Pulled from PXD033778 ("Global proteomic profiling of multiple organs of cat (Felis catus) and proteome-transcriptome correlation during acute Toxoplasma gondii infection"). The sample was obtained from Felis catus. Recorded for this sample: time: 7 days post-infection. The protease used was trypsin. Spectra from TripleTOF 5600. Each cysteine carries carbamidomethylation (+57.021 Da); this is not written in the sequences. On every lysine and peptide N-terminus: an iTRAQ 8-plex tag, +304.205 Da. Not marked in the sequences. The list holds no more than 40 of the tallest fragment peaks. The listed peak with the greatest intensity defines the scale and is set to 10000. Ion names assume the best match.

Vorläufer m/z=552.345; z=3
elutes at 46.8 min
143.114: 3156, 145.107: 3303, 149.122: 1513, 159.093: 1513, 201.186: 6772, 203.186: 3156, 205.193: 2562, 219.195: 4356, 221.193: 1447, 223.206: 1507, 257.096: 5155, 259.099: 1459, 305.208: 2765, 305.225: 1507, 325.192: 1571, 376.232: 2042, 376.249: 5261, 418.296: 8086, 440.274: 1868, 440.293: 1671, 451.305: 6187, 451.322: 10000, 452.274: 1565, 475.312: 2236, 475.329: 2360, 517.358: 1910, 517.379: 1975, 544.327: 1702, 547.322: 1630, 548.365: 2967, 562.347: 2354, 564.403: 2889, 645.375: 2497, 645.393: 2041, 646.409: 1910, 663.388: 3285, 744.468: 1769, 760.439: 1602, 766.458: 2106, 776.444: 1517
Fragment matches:
451.322 y1 +K
564.403 y2 +L
766.458 y4 +DS
440.274 y5++ +I
376.249 b1 +A
475.312 b2 +V
562.347 b3 +S
663.388 b4 +T
645.393 b4-H2O
Rank 1: AVSTLIDSLK (confidence 90%)
Calculated monoisotopic mass: 1654.0126 Da
Explained intensity: 28%
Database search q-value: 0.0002
Protein match: Protein MON2 homolog (MON2, A0ABI7XLF8)
Precursor neutral mass: 1654.013 Da